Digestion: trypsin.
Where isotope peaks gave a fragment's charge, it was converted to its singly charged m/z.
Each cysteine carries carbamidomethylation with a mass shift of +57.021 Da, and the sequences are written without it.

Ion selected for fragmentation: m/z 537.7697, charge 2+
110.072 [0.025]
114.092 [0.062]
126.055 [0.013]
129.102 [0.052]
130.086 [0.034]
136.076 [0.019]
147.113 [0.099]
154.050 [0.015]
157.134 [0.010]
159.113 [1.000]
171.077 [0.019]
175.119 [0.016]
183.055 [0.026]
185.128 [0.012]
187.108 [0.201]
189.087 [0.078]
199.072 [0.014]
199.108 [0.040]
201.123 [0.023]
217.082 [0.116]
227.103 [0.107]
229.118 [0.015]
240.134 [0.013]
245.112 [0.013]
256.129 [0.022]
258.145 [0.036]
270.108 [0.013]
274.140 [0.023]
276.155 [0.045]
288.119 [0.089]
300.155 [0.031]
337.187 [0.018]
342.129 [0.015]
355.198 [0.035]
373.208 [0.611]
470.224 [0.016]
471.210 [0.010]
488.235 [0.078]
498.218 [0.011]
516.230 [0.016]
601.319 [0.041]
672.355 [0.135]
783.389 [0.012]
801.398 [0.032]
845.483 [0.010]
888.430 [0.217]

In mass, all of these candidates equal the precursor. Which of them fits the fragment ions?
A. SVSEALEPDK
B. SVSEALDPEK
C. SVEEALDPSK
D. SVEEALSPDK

B.

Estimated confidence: almost certain, 99%
Annotated peaks: 129.10 -> y1-H2O; 130.09 -> y1-NH3; 147.11 -> y1; 157.13 -> AL-CO internal; 159.11 -> a2; 185.13 -> AL internal; 187.11 -> b2; 189.09 -> SE-CO internal; 199.07 -> SE-H2O internal; 199.11 -> PE-CO internal; 201.12 -> LD-CO internal; 217.08 -> SE internal; 227.10 -> PE internal; 229.12 -> LD internal; 256.13 -> b3-H2O; 258.15 -> y2-H2O; 270.11 -> SEA-H2O internal; 274.14 -> b3; 276.16 -> y2; 288.12 -> SEA internal; 300.16 -> ALD internal; 342.13 -> DPE internal; 355.20 -> y3-H2O; 373.21 -> y3; 470.22 -> y4-H2O; 471.21 -> y4-NH3; 488.24 -> y4; 601.32 -> y5; 672.36 -> y6; 783.39 -> y7-H2O; 801.40 -> y7; 888.43 -> y8